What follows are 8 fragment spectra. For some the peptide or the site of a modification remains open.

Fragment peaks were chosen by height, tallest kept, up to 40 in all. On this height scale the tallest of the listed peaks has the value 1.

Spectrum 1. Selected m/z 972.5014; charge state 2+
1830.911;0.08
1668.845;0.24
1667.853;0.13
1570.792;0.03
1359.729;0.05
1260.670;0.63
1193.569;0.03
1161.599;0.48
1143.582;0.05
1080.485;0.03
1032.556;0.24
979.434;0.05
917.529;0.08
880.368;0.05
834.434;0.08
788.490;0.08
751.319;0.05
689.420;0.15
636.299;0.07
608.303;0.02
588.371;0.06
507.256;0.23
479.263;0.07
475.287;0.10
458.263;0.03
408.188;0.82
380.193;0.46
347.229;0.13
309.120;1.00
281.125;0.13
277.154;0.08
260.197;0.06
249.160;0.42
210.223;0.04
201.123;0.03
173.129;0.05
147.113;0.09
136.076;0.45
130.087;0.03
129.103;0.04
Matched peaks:
147.113: y_1 +K
260.197: y_2 +I
347.229: y_3 +S
475.287: y_4 +Q
588.371: y_5 +L
689.420: y_6 +T
788.490: y_7 +V
917.529: y_8 +E
1032.556: y_9 +D
1161.599: y_10 +E
1260.670: y_11 +V
1359.729: y_12 +V
1570.792: y_15 +N[-17.0265]GG
1667.853: y_16 +P
834.434: y_16^2+
1830.911: y_17 +Y
277.154: b_2 +LY
129.103: y_1-H2O
130.087: y_1-NH3
458.263: y_4-NH3
1143.582: y_10-H2O
249.160: a_2
173.129: internal-VT-CO
201.123: internal-VT
309.120: internal-PN[-17.0265]GG
408.188: internal-PN[-17.0265]GGV
507.256: internal-PN[-17.0265]GGVV
136.076: imm. Y
1668.845: y_16 iso1
Proposed sequence: LYPN[-17.0265]GGVVEDEVTLQSIK (confidence 0.70) / something unlisted (confidence 0.30)

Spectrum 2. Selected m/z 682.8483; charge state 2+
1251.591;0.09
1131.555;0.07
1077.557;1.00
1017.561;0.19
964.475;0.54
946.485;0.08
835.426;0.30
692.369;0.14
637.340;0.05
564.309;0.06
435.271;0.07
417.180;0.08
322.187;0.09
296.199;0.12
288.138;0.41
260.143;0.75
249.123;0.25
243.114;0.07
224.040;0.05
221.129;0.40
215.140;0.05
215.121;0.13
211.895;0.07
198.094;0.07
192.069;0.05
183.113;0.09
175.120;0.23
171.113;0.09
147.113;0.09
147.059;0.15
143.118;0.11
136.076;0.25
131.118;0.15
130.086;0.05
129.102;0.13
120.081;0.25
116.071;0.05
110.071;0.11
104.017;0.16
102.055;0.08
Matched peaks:
175.120: y_1 +R
322.187: y_2 +F
435.271: y_3 +I
564.309: y_4 +E
692.369: y_5 +Q
835.426: y_6 +E[+14.0157]
964.475: y_7 +E
1077.557: y_8 +L
1251.591: y_9 +C[+71.0371]
288.138: b_2 +LC[+71.0371]
260.143: a_2
417.180: internal-C[+71.0371]LE
102.055: imm. E
120.081: imm. F
Proposed sequence: LC[+71.0371]LEE[+14.0157]QEIFR (confidence 0.40) / something unlisted (confidence 0.60)

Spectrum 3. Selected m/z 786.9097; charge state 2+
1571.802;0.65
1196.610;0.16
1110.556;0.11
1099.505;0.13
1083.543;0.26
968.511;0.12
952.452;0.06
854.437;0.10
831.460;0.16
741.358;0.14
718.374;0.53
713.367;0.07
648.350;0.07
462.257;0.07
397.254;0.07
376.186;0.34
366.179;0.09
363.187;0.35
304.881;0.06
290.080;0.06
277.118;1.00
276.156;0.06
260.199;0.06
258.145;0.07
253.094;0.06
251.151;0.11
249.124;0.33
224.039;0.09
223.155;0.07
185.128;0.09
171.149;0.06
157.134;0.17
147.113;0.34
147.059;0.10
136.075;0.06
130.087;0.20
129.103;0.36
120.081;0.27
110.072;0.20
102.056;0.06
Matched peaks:
147.113: y_1 +K
276.156: y_2 +E
363.187: y_3 +S
462.257: y_4 +V
718.374: y_8
831.460: y_9 +I
968.511: y_10 +H
1083.543: y_11 +D
1196.610: y_12 +I
648.350: y_13^2+ +V
277.118: b_2 +FE
376.186: b_3 +V
741.358: b_6 +IDH
854.437: b_7 +I
1110.556: b_11
129.103: y_1-H2O
130.087: y_1-NH3
258.145: y_2-H2O
249.124: a_2
1571.802: p
223.155: internal-HI-CO
251.151: internal-HI
253.094: internal-DH
366.179: internal-IDH
102.056: imm. E
110.072: imm. H
120.081: imm. F
Proposed sequence: FEVIDHIGAGAVSEK via the M+1 peak (confidence 0.99)
Formula: C70H110N18O23 | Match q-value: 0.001 | Protein: Molybdopterin molybdenumtransferase (moeA, O31703)

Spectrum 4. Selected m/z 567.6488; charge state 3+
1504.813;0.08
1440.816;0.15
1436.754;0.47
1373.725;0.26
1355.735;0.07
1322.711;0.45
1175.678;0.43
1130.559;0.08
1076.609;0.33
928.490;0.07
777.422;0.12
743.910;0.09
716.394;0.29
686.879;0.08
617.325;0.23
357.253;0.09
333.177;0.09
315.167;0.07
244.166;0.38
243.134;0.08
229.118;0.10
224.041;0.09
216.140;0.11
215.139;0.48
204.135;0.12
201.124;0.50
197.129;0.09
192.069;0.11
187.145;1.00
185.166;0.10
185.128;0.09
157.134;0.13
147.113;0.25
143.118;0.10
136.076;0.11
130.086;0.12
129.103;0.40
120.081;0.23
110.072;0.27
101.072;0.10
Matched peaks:
147.113: y_1 +K
244.166: y_2 +P
357.253: y_3 +L
928.490: y_8
1373.725: y_12
743.910: y_13^2+ +L
215.139: b_2 +TL
129.103: y_1-H2O
130.086: y_1-NH3
197.129: b_2-H2O
187.145: a_2
Proposed sequence: TLLTESKE[+14.0157]EAIDLPK (confidence 0.15) / TLLTESKEE[+14.0157]AIDLPK (confidence 0.15) / TLLTESKEEAID[+14.0157]LPK (confidence 0.10) / something unlisted (confidence 0.60)
The fragments leave the site open.

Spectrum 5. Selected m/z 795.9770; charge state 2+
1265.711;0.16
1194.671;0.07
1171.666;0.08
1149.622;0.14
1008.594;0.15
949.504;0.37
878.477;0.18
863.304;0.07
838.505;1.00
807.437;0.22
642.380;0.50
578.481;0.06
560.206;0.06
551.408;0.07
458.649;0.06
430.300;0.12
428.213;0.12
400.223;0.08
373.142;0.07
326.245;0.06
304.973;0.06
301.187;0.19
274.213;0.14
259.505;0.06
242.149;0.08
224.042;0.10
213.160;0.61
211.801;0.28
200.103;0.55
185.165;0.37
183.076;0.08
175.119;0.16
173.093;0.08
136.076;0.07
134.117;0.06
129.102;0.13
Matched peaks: none
Proposed sequence: no reliable match

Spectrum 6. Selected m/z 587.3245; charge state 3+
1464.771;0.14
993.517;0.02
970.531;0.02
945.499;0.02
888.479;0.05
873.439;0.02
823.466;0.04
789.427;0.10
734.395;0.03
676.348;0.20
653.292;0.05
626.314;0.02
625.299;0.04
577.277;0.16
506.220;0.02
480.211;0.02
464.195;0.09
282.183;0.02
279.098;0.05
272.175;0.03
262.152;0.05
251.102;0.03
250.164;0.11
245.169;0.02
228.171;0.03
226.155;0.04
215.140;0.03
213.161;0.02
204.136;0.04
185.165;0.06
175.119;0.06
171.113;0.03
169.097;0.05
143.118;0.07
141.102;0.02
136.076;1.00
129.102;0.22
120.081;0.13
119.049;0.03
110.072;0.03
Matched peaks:
175.119: y_1 +R
464.195: y_3 +C[+71.0371]D
577.277: y_4 +L
676.348: y_5 +V
789.427: y_6 +I
993.517: y_8 +GF
228.171: b_2 +VK
823.466: b_8
970.531: b_9 +F
282.183: internal-PAL
120.081: imm. F
Proposed sequence: VKPALEQGFIVLC[+71.0371]DR via the M+1 peak (confidence 0.90)
Protein: Thymidylate kinase (tmk, P37537)

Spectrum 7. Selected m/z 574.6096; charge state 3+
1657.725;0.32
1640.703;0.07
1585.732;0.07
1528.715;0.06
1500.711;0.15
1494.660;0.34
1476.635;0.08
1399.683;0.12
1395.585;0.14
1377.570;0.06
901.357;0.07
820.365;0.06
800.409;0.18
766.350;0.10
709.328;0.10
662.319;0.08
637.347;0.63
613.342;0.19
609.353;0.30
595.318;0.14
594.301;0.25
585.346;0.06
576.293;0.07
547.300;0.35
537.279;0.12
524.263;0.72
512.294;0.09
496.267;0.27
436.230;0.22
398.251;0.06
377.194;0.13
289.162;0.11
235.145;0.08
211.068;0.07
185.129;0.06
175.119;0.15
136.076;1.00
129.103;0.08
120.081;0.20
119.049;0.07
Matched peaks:
175.119: y_1 +R
547.300: y_5
662.319: y_6 +D
1528.715: b_14-H2O
120.081: imm. F
Proposed sequence: M[+15.9949]NQLRDN[+0.9840]GIDPFGAR via the M+1 peak (confidence 0.40) / M[+15.9949]N[+0.9840]QLRDNGIDPFGAR via the M+1 peak (confidence 0.10) / something unlisted (confidence 0.50)

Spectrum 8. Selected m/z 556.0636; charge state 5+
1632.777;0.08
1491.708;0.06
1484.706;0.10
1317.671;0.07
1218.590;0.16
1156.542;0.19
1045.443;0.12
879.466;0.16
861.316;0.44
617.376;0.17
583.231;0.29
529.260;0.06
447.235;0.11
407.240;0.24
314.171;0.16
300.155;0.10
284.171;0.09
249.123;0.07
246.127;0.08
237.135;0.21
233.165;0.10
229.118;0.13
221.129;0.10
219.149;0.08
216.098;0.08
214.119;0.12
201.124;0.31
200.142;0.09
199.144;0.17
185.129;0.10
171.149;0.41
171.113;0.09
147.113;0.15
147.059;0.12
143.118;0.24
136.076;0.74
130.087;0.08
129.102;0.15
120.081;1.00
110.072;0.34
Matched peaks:
147.113: y_1 +K
284.171: y_2 +H
447.235: y_3 +Y
1156.542: y_9
1484.706: y_12 +TNL
237.135: b_2 +VH
583.231: b_5 +GC[+71.0371]D
861.316: b_7 +YD
1045.443: b_9 +IA
129.102: y_1-H2O
130.087: y_1-NH3
143.118: internal-AV-CO
171.113: internal-AV
185.129: internal-IA
201.124: internal-DI-CO
216.098: internal-TN
221.129: internal-FT-CO
229.118: internal-DI
249.123: internal-FT
300.155: internal-DIA
110.072: imm. H
120.081: imm. F
136.076: imm. Y
Proposed sequence: VHGC[+71.0371]DYDIAVFTNLTQDHLDYHK via the M+1 peak (confidence 0.90)
Protein: UDP-N-acetylmuramoyl-L-alanyl-D-glutamate--2,6-diaminopimelate ligase (murE, Q03523)

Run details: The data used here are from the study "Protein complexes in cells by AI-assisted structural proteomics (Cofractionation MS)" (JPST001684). Source organism: Bacillus subtilis subsp. subtilis str. 168. Protease: trypsin. For these measurements the instrument was Q Exactive.